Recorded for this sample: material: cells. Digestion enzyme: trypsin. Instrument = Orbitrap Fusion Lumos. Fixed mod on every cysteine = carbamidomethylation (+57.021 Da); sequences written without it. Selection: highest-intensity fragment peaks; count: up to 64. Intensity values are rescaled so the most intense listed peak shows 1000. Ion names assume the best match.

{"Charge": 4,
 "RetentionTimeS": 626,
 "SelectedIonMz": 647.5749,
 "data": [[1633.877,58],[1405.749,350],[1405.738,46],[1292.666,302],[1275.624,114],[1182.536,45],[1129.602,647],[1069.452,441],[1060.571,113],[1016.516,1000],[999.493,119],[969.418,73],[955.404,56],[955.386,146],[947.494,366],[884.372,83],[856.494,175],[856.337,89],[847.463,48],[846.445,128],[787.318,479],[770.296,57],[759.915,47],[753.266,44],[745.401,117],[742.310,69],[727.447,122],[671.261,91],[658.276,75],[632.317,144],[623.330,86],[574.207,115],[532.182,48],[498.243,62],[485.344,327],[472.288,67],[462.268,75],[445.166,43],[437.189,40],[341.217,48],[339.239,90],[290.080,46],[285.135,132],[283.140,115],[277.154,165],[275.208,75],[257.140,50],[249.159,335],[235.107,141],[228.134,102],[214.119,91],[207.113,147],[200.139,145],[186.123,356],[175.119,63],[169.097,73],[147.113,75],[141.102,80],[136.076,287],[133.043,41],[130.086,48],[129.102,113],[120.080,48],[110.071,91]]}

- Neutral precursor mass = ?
  In daltons, 2586.270, from (m/z − 1.00728) × 4.

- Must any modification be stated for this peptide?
  The answer is no.

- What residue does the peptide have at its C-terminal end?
  K (lysine).

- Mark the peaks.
  147.113: y1 +K, 275.208: y2 +K, 485.344: y4 +PL, 727.447: y6 +NQ, 856.494: y7 +E, 1016.516: y8 +C, 1129.602: y9 +I, 1292.666: y10 +Y, 1405.749: y11 +L, 759.915: y12++ +I, 214.119: b2 +NV, 498.243: b4 +FH, 658.276: b5 +C, 787.318: b6 +E, 884.372: b7 +P, 955.404: b8 +A, 1069.452: b9 +N, 1182.536: b10 +I, 129.102: y1-H2O, 130.086: y1-NH3, 999.493: y8-NH3, 770.296: b6-NH3, 186.123: a2, 141.102: internal-PA-CO, 169.097: internal-PA, 200.139: internal-NI-CO, 228.134: internal-NI, 249.159: internal-LY-CO, 257.140: internal-FH-CO, 277.154: internal-LY, 283.140: internal-PAN, 285.135: internal-FH, 290.080: internal-CE, 339.239: internal-PLK, 341.217: internal-NIL, 437.189: internal-YIC, 445.166: internal-FHC, 532.182: internal-CENQ, 574.207: internal-FHCE, 110.071: imm(H), 120.080: imm(F), 133.043: imm(C(cam)), 136.076: imm(Y)

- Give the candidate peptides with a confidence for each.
  NVFHCEPANILYICENQPLKK
Probability correct: 99%

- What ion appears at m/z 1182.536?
  m/z 1182.536 is labelled b10, which refers to the first 10 residues (NVFHCEPANI), charge 1+.

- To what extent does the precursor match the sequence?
  The calculated m/z is 647.5754, so the error is -0.7 ppm.